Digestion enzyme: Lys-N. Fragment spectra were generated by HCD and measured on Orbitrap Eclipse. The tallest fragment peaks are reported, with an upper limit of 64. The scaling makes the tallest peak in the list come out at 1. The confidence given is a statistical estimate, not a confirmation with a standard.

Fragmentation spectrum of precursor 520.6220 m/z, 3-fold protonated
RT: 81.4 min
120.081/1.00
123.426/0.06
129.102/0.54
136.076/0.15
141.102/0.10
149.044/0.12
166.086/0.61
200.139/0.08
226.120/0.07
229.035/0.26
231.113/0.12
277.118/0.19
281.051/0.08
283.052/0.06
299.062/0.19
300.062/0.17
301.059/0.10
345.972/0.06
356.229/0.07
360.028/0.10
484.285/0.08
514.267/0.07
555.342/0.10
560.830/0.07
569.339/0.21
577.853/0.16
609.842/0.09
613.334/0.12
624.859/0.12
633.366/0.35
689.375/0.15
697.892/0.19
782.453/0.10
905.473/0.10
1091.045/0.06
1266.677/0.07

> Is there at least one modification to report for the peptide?
No.

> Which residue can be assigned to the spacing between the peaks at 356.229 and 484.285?
With a residue mass of 128.059, glutamine (Q) matches the gap of 128.056.

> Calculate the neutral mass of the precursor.
First m/z − 1.00728, then × 3: 1558.844 Da.

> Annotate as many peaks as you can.
y(1)+ +F at 166.086 | b(3)+ +KNI at 356.229 | b(4)+ +Q at 484.285 | b(5)+ +E at 613.334 | b(10)++ at 569.339 | b(11)++ +Q at 633.366 | b(12)++ +E at 697.892 | y(2)-H2O+ at 277.118 | b(2)-NH3+ at 226.120 | b(10)-NH3++ at 560.830 | b(11)-NH3++ at 624.859 | b(12)-NH3++ at 689.375 | immonium F at 120.081

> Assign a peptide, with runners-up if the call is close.
1) KNIQELLRAAQEF	0.99